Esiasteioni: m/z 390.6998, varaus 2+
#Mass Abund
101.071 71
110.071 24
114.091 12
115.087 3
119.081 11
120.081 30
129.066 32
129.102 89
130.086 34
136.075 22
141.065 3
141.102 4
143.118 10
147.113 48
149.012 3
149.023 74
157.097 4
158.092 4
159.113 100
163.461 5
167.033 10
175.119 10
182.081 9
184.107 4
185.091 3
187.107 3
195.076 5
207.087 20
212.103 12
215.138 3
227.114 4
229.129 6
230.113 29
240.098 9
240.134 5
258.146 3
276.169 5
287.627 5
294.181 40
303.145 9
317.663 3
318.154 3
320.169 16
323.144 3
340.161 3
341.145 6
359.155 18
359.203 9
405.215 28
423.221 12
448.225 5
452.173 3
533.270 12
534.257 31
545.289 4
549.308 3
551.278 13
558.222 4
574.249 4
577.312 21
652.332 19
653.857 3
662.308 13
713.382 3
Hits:
1. GATQEFK | confident, 99%
PTMs: none | Chemical formula: C34H53N9O12 | Precursor mass error: +4.7 ppm | Measured neutral mass: 779.385 Da
Peak identities: 101.07: a2+; 120.08: F immonium; 129.07: b2+; 129.10: y1-H2O+; 130.09: y1-NH3+; 147.11: y1+; 212.10: b3-H2O+; 230.11: b3+; 276.17: y2-H2O+; 294.18: y2+; 317.66: y5-H2O++; 318.15: y5-NH3++; 340.16: b4-H2O+; 341.15: b4-NH3+; 359.16: internal TQE; 405.22: y3-H2O+; 423.22: y3+; 533.27: y4-H2O+; 534.26: y4-NH3+; 551.28: y4+; 652.33: y5+

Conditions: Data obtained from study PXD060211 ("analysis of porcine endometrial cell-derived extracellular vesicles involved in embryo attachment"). The material is from Sus scrofa domesticus. Conditions of this sample: strain: primary endometrial cells; material: extracellular vesicles from cell culture medium; medium: DMEM without fetal bovine serum. Proteolysis was carried out with trypsin. Mass spectrometer: Q Exactive.